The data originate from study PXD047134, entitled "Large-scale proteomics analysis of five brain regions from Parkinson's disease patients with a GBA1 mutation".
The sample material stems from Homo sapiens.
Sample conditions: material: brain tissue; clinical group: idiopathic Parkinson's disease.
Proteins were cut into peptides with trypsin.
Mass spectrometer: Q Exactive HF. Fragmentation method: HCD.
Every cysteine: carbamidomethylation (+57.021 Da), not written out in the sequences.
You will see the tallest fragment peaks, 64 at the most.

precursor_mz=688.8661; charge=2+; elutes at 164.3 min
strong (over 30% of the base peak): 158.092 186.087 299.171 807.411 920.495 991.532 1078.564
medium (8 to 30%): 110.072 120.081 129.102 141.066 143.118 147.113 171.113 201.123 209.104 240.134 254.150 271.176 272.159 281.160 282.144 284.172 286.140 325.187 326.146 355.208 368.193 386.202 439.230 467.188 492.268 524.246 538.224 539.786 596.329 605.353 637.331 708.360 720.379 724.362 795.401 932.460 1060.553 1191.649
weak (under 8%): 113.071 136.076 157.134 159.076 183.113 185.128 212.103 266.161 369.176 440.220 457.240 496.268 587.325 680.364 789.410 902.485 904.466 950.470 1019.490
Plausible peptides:
1) NALSALSDLHAHK: 0.99
Modified residues: none
Theoretical neutral mass: 1375.7208 Da
Share of listed intensity explained: 80%
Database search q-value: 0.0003
Order taken from the database: N1-A2
Fragment assignments: 110.07: imm. H | 129.10: y1-H2O | 141.07: SA-H2O internal | 147.11: y1 | 157.13: AL-CO internal | 158.09: a2 | 159.08: SA internal | 183.11: LS-H2O internal | 185.13: AL internal | 186.09: b2 | 201.12: LS internal | 209.10: HA internal | 254.15: ALS-H2O internal | 266.16: y2-H2O | 271.18: a3 | 272.16: ALS internal | 281.16: b3-H2O | 282.14: b3-NH3 | 284.17: y2 | 299.17: b3 | 355.21: y3 | 368.19: b4-H2O | 369.18: b4-NH3 | 386.20: b4 | 439.23: b5-H2O | 457.24: b5 | 492.27: y4 | 496.27: y9^2 | 539.79: y10^2 | 587.33: y11-H2O^2 | 596.33: y11^2 | 605.35: y5 | 720.38: y6 | 807.41: y7 | 902.49: y8-H2O | 920.50: y8 | 991.53: y9 | 1060.55: y10-H2O | 1078.56: y10 | 1191.65: y11